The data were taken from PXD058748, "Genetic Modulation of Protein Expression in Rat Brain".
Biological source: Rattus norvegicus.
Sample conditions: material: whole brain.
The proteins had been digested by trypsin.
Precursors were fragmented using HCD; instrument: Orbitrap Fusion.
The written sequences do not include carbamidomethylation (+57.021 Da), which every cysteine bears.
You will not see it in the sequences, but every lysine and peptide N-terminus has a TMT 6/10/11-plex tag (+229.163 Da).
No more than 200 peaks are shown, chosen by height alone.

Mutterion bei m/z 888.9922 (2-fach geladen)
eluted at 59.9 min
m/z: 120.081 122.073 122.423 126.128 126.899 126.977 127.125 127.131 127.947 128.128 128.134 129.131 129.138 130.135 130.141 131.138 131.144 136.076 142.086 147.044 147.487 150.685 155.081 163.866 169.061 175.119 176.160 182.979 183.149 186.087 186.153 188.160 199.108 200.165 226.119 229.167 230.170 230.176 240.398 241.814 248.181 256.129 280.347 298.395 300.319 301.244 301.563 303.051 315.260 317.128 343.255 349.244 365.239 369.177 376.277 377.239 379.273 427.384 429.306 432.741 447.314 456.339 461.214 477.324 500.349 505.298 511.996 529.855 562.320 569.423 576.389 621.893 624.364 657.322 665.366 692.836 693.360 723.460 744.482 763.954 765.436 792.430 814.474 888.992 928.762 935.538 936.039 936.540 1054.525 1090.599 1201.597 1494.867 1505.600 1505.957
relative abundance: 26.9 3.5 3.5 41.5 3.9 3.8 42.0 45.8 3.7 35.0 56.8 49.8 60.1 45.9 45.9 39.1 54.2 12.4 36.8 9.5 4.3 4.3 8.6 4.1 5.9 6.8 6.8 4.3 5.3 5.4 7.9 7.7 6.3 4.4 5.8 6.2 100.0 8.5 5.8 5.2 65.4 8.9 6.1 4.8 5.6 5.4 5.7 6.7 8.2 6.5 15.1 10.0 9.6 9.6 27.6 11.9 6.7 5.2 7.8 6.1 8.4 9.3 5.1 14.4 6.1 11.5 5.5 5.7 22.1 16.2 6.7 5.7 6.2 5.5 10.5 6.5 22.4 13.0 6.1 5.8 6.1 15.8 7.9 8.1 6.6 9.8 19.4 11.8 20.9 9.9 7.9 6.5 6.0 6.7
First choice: FQGMVFDFVTK - confident
Taxon: Rattus norvegicus
Precursor neutral mass: 1775.970 Da
Assignments:
y1: 376.277
y2: 477.324
y3: 576.389
y4: 723.460
b1: 377.239
b2: 505.298
b3: 562.320
b4: 693.360
b5: 792.430
b7: 1054.525
b8: 1201.597
a1: 349.244
a4: 665.366
prec++: 888.992
int QGM: 317.128
Imm-F: 120.081
cleaved tag: 230.170
reporter ion: 126.128
reporter ion: 127.125
reporter ion: 127.131
reporter ion: 128.128
reporter ion: 128.134
reporter ion: 129.131
reporter ion: 129.138
reporter ion: 130.135
reporter ion: 130.141
reporter ion: 131.138
reporter ion: 131.144